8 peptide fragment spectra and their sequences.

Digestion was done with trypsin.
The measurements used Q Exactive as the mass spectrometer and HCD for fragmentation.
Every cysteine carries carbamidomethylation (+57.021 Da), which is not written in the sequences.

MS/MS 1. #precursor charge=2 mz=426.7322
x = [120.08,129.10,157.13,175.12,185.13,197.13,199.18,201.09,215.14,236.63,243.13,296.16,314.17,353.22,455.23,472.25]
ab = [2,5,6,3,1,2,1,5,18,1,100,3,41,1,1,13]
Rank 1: [Gln->pyro-Glu]-QIGVPAER (90%)
Matched peaks: [(175.12, "y1"), (472.25, "y4"), (236.63, "y4++"), (455.23, "y4-NH3"), (197.13, "a2")]

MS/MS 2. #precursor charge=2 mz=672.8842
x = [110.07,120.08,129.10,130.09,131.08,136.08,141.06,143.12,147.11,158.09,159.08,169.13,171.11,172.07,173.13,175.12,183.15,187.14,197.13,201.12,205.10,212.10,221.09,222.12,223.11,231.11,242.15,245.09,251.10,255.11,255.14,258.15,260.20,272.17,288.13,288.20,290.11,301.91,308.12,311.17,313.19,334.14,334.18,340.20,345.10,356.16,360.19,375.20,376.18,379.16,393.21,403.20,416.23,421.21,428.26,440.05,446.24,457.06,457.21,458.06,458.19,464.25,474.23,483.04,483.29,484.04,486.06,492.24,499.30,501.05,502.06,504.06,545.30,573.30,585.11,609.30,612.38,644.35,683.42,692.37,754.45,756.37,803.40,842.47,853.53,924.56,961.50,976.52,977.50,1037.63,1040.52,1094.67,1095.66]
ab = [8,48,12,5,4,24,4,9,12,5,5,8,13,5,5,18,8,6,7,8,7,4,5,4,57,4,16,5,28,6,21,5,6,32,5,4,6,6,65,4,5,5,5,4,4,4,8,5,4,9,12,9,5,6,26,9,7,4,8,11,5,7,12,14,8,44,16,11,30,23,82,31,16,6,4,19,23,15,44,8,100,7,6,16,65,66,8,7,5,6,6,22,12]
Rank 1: SYGLAVAALAGVPR (99%)
Matched peaks: [(175.12, "y1"), (272.17, "y2"), (428.26, "y4"), (499.30, "y5"), (612.38, "y6"), (683.42, "y7"), (754.45, "y8"), (853.53, "y9"), (924.56, "y10"), (1037.63, "y11"), (1094.67, "y12"), (251.10, "b2"), (308.12, "b3"), (421.21, "b4"), (492.24, "b5"), (158.09, "y1-NH3"), (255.14, "y2-NH3"), (290.11, "b3-H2O"), (403.20, "b4-H2O"), (474.23, "b5-H2O"), (573.30, "b6-H2O"), (644.35, "b7-H2O"), (223.11, "a2"), (393.21, "a4"), (464.25, "a5"), (143.12, "internal GL-CO"), (169.13, "internal VP-CO"), (171.11, "internal GL"), (197.13, "internal VP"), (221.09, "internal YG"), (242.15, "internal GLA"), (313.19, "internal AVAA"), (334.18, "internal YGL"), (136.08, "imm. Y")]

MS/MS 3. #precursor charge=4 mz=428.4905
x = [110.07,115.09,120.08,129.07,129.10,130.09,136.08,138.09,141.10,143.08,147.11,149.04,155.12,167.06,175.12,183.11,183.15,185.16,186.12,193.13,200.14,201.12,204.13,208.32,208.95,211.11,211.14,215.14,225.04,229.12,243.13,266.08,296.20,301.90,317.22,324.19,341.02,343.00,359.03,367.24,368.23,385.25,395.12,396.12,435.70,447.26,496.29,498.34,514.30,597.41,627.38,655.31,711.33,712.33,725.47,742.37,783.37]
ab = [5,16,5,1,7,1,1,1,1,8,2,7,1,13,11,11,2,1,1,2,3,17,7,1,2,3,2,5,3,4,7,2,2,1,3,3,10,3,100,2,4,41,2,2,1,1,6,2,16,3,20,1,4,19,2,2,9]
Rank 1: NIQAHGVEHQVIPIR (90%)
Matched peaks: [(175.12, "y1"), (385.25, "y3"), (193.13, "y3++"), (498.34, "y4"), (597.41, "y5"), (725.47, "y6"), (496.29, "y8++"), (367.24, "y3-H2O"), (368.23, "y3-NH3"), (211.11, "b2-NH3"), (200.14, "a2"), (110.07, "imm. H")]

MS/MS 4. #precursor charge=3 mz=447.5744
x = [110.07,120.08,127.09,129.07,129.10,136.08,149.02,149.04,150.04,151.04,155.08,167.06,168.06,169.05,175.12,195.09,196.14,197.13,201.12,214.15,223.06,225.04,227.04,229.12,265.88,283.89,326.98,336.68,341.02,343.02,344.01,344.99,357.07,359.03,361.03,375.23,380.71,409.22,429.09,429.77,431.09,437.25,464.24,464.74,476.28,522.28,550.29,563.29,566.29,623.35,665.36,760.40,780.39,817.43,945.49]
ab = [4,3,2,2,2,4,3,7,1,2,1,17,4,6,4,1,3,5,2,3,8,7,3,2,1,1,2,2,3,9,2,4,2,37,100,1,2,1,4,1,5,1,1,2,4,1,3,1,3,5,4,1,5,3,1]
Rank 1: QIGPQGHFTLSR (90%)
Matched peaks: [(175.12, "y1"), (375.23, "y3"), (476.28, "y4"), (623.35, "y5"), (760.40, "y6"), (380.71, "y6++"), (817.43, "y7"), (409.22, "y7++"), (945.49, "y8"), (550.29, "y10++"), (464.24, "y8-H2O++"), (464.74, "y8-NH3++"), (563.29, "b6-H2O"), (214.15, "a2"), (110.07, "imm. H"), (120.08, "imm. F")]

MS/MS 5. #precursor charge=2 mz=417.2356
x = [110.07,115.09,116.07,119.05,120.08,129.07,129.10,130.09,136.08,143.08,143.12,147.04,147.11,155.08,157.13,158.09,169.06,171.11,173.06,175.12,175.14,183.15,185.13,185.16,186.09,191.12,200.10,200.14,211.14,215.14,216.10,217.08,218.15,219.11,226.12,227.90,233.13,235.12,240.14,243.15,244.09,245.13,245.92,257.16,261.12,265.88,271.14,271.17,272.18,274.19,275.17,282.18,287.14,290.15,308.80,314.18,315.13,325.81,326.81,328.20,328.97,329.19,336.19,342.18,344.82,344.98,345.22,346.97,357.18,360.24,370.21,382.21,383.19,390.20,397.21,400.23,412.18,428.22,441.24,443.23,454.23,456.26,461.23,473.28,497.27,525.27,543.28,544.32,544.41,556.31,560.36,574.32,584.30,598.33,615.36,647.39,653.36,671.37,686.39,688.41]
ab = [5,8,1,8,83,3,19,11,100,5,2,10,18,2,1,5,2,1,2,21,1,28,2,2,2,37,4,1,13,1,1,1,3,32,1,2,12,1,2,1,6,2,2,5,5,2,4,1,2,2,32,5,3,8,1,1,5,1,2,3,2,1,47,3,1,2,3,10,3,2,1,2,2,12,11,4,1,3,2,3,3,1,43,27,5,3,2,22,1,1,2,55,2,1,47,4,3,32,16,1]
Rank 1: FAAAGAAVR (99%)
Matched peaks: [(175.12, "y1"), (274.19, "y2"), (345.22, "y3"), (473.28, "y5"), (544.32, "y6"), (615.36, "y7"), (686.39, "y8"), (219.11, "b2"), (290.15, "b3"), (158.09, "y1-NH3"), (257.16, "y2-NH3"), (328.20, "y3-NH3"), (456.26, "y5-NH3"), (598.33, "y7-NH3"), (191.12, "a2"), (200.10, "internal AAG"), (271.14, "internal AAAG"), (120.08, "imm. F")]

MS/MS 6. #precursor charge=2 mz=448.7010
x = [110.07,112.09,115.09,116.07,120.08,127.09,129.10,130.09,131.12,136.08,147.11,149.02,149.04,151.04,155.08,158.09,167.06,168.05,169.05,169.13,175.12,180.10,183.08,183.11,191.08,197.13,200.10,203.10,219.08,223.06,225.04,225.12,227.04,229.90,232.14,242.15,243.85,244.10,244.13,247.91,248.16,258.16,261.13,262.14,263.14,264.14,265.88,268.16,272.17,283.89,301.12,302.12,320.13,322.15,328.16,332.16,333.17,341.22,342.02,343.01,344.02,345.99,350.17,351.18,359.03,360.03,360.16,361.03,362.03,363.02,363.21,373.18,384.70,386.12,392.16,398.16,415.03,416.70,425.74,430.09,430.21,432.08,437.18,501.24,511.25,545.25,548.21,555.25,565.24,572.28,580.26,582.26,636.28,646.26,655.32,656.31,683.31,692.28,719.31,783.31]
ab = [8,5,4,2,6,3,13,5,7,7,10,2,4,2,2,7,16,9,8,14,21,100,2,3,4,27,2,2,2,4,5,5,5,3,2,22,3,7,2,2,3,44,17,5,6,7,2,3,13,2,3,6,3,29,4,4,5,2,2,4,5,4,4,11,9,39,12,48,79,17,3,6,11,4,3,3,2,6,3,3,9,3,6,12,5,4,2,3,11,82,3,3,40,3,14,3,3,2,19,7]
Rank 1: LM[Oxidation]AQDM[Oxidation]R (90%)
Matched peaks: [(175.12, "y1"), (322.15, "y2"), (437.18, "y3"), (565.24, "y4"), (636.28, "y5"), (783.31, "y6"), (392.16, "y6++"), (261.13, "b2"), (332.16, "b3"), (158.09, "y1-NH3"), (258.16, "y2-CH4SO"), (373.18, "y3-CH4SO"), (501.24, "y4-CH4SO"), (548.21, "y4-NH3"), (572.28, "y5-CH4SO"), (719.31, "y6-CH4SO"), (360.16, "y6-CH4SO++"), (197.13, "b2-CH4SO"), (268.16, "b3-CH4SO"), (511.25, "b5-CH4SO"), (416.70, "p-CH4SO++"), (112.09, "imm. R-NH3")]

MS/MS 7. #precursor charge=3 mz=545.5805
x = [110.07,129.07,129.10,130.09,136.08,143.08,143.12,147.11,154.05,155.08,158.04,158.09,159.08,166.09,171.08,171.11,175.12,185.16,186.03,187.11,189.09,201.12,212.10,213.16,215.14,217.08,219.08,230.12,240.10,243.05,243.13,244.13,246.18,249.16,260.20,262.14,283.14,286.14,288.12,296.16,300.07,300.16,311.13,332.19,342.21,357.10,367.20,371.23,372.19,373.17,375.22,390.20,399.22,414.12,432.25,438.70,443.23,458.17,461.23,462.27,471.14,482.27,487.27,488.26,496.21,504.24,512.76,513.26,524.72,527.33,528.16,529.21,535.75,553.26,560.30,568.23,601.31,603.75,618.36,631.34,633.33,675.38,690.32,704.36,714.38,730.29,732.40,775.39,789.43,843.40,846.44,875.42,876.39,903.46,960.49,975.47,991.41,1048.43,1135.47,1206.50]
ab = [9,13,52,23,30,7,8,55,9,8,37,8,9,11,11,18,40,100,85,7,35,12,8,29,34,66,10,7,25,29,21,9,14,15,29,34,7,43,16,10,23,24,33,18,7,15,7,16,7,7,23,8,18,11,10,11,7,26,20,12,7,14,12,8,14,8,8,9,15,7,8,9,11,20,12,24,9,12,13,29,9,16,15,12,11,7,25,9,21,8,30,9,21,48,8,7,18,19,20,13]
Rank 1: VLSEASGDGEHYQDK (99%)
Matched peaks: [(147.11, "y1"), (262.14, "y2"), (390.20, "y3"), (553.26, "y4"), (690.32, "y5"), (876.39, "y7"), (438.70, "y7++"), (991.41, "y8"), (496.21, "y8++"), (1048.43, "y9"), (524.72, "y9++"), (1135.47, "y10"), (568.23, "y10++"), (1206.50, "y11"), (603.75, "y11++"), (213.16, "b2"), (129.10, "y1-H2O"), (130.09, "y1-NH3"), (244.13, "y2-H2O"), (372.19, "y3-H2O"), (373.17, "y3-NH3"), (185.16, "a2"), (288.12, "internal SEA"), (110.07, "imm. H"), (136.08, "imm. Y")]

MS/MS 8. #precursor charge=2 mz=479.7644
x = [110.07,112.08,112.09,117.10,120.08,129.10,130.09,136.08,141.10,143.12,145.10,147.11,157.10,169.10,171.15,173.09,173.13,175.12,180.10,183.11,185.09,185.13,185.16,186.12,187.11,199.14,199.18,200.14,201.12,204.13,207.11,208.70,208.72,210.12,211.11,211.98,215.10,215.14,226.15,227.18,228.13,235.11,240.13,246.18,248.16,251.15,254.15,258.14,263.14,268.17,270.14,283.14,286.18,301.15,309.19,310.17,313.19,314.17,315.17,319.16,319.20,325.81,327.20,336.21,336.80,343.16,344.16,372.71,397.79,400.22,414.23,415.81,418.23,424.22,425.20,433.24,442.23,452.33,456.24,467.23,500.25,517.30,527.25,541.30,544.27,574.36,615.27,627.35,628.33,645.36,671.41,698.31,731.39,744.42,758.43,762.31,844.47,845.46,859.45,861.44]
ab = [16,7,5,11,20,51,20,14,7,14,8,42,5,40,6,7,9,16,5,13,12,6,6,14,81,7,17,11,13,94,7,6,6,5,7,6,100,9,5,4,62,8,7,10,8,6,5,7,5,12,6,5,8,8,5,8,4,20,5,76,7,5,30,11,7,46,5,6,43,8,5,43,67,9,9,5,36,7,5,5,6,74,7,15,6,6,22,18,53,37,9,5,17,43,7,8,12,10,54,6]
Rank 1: VDVQVVDGK (99%)
Matched peaks: [(147.11, "y1"), (204.13, "y2"), (319.16, "y3"), (418.23, "y4"), (517.30, "y5"), (645.36, "y6"), (744.42, "y7"), (372.71, "y7++"), (859.45, "y8"), (215.10, "b2"), (314.17, "b3"), (442.23, "b4"), (541.30, "b5"), (129.10, "y1-H2O"), (130.09, "y1-NH3"), (186.12, "y2-H2O"), (301.15, "y3-H2O"), (400.22, "y4-H2O"), (627.35, "y6-H2O"), (628.33, "y6-NH3"), (424.22, "b4-H2O"), (425.20, "b4-NH3"), (187.11, "a2"), (286.18, "a3"), (414.23, "a4"), (171.15, "internal VV-CO"), (199.14, "internal VV"), (200.14, "internal VQ-CO"), (228.13, "internal VQ"), (327.20, "internal VQV"), (343.16, "internal DVQ")]